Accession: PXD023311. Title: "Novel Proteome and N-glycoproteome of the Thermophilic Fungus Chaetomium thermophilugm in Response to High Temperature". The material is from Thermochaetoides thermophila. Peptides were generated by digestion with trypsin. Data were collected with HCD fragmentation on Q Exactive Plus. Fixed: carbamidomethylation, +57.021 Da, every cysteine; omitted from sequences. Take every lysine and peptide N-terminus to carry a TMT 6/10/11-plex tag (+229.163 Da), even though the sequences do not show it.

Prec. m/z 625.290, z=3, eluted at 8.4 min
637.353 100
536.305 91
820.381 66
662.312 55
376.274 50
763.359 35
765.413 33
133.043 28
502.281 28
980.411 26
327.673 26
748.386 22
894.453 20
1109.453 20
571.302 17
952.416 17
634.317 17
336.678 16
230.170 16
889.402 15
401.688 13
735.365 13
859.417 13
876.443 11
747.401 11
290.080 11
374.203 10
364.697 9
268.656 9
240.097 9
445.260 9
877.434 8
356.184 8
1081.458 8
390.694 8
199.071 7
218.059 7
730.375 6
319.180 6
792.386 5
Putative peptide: AGSGCTGCEQTCK
Probability: 0.99
Monoisotopic mass: 1872.8534 Da | Backbone bonds with an ion: 10 of 12 | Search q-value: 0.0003 | Source protein: lytic cellulose monooxygenase (C4-dehydrogenating) (CTHT_0022130, G0S408) | Species: Chaetomium thermophilum | Observed mass: 1872.848 Da
Fragment matches: 376.274 = y1, 536.305 = y2, 268.656 = y2++, 637.353 = y3, 319.180 = y3++, 765.413 = y4, 894.453 = y5, 445.260 = b3, 502.281 = b4, 662.312 = b5, 763.359 = b6, 820.381 = b7, 980.411 = b8, 1109.453 = b9, 747.401 = y4-H2O, 748.386 = y4-NH3, 374.203 = y4-H2O++, 876.443 = y5-H2O, 877.434 = y5-NH3, 634.317 = a5, 735.365 = a6, 792.386 = a7, 952.416 = a8, 1081.458 = a9, 218.059 = internal GC, 290.080 = internal CE, 133.043 = imm. C(cam), 230.170 = intact tag